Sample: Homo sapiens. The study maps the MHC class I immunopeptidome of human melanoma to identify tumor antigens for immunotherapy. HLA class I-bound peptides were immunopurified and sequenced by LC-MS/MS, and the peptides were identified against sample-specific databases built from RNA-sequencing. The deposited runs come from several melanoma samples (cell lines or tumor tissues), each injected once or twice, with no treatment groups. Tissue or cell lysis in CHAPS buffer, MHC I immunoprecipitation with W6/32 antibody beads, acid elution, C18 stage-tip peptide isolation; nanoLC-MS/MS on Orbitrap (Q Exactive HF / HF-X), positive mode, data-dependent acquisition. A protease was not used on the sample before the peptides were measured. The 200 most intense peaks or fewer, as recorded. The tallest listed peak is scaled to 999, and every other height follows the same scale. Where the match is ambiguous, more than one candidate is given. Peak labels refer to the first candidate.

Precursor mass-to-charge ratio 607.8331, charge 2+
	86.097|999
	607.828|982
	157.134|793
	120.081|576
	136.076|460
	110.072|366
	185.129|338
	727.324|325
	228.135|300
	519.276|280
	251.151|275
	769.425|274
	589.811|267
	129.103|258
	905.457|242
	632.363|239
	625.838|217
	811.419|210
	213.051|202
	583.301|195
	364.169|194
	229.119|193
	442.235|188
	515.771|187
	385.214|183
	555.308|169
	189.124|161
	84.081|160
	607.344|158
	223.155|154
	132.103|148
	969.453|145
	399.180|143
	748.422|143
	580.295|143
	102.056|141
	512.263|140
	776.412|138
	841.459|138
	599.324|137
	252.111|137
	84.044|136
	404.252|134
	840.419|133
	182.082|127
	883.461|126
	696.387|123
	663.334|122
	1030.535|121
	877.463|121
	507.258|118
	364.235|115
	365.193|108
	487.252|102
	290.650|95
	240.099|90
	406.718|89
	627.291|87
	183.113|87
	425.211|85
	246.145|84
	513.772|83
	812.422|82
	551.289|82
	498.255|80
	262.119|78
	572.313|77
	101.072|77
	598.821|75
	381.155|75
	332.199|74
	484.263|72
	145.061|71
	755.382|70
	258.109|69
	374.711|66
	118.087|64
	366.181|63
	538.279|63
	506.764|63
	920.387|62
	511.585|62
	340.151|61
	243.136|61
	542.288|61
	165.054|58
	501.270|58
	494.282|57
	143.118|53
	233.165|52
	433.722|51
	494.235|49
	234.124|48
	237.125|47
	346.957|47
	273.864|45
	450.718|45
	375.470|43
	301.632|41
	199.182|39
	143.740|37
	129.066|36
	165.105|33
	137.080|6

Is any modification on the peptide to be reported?
No modification to report.

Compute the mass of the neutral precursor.
Subtract 1.00728 from the m/z and multiply the result by 2: 1213.652 Da.

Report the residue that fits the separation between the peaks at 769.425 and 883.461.
The gap amounts to 114.036; the matching residue is asparagine (N) at residue mass 114.043.

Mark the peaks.
132.103 → y1+
189.124 → y2+
404.252 → y4+
519.276 → y5+
632.363 → y6+
769.425 → y7+
385.214 → y7++
883.461 → y8+
442.235 → y8++
1030.535 → y9+
515.771 → y9++
572.313 → y10++
185.129 → b2+
332.199 → b3+
583.301 → b5+
696.387 → b6+
811.419 → b7+
513.772 → b9++
542.288 → b10++
501.270 → y5-H2O+
433.722 → y8-NH3++
506.764 → y9-H2O++
507.258 → y9-NH3++
157.134 → a2+
555.308 → a5+
598.821 → precursor-H2O++
599.324 → precursor-NH3++
607.828 → precursor++
145.061 → int. SG
223.155 → int. HI-CO
229.119 → int. ID
234.124 → int. FN-CO
251.151 → int. HI
252.111 → int. NH
262.119 → int. FN
365.193 → int. NHI
366.181 → int. HID
399.180 → int. FNH
512.263 → int. LFNH
84.081 → K-NH3 immonium
86.097 → L/I immonium
110.072 → H immonium
120.081 → F immonium
812.422 → b7+ 13C

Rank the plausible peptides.
ALFNHIDKSGL
ID confidence: 99%

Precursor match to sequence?
Calculation gives m/z 607.8300, hence an error of +5.0 ppm.